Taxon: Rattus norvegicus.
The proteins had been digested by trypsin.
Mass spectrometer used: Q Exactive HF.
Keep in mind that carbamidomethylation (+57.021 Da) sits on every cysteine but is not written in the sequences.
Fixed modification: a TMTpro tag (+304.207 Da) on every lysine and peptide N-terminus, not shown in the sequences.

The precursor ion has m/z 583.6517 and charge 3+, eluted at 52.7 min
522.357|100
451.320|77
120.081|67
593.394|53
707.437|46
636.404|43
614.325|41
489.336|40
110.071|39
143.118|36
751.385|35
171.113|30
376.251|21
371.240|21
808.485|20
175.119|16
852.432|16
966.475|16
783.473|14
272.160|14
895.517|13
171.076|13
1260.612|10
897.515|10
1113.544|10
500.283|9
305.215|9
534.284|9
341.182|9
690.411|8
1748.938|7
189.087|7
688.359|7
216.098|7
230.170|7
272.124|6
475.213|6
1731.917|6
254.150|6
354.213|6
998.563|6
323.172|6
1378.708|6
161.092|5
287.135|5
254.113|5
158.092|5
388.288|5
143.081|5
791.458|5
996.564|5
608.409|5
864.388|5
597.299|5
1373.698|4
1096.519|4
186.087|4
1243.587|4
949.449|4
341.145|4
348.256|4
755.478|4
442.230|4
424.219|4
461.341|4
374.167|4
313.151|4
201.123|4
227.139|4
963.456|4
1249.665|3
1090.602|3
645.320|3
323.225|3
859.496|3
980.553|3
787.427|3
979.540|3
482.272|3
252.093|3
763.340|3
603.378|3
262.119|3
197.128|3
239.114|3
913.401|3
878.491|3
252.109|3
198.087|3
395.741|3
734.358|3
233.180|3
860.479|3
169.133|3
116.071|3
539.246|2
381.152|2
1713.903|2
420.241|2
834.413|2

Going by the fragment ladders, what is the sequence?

Precursor at m/z 583.6517 and 3+, hence neutral mass 1747.933 Da.

The y ladder begins at 19.018 (water plus a proton) and is read from the C-terminus:
y1 175.119: +156.101 = R
y3 371.240: +196.121 = perhaps P + V (order unknown)
y4 500.283: +129.043 = E
y5 614.325: +114.042 = N
y6 751.385: +137.060 = H
y7 852.432: +101.047 = T
y8 966.475: +114.043 = N
y9 1113.544: +147.069 = F
y10 1260.612: +147.068 = F
y11 1373.698: +113.086 = L/I
How far from the last y ion to MH+? 375.24 = A with the terminal +304.21

Start at 1.007 (a proton) and follow the b series from the N-terminus:
b1 376.251: +375.244 = A with the terminal +304.21
b2 489.336: +113.085 = L/I
b3 636.404: +147.068 = F
b4 783.473: +147.069 = F
b5 897.515: +114.042 = N
b6 998.563: +101.048 = T
b8 1249.665: +251.102 = perhaps H + N (order unknown)
b9 1378.708: +129.043 = E
Difference between MH+ less water and the last b ion: 352.22 = an unread stretch

These steps get as far as ALFFNTHNE<gap 196.121>R, leaving the gaps open. I and L are not distinguished.

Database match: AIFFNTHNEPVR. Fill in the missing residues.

PV accounts for the 196.121 gap (calc. 196.121).
The whole peptide comes to 1747.933 Da, against 1747.933 measured.

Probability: 0.99
Annotated peaks:
Imm-H	110.071
Imm-F	120.081
y1-NH3+	158.092
internal-PV-CO	169.133
y1+	175.119
internal-PV	197.128
internal-NT-H2O	198.087
internal-NT	216.098
internal-TH	239.114
internal-HN	252.109
internal-FN	262.119
intact tag	305.215
internal-NEP	341.145
a1+	348.256
y3-NH3+	354.213
y3+	371.240
b1+	376.251
internal-HNE	381.152
a2+	461.341
y4-H2O+	482.272
b2+	489.336
y4+	500.283
y5-NH3+	597.299
a3+	608.409
y5+	614.325
b3+	636.404
y6-NH3+	734.358
y6+	751.385
a4+	755.478
b4+	783.473
y7+	852.432
b5+	897.515
y8-NH3+	949.449
y8+	966.475
b6-H2O+	980.553
b6+	998.563
y9-NH3+	1096.519
y9+	1113.544
y10-NH3+	1243.587
b8+	1249.665
y10+	1260.612
y11+	1373.698
b9+	1378.708
p+	1748.938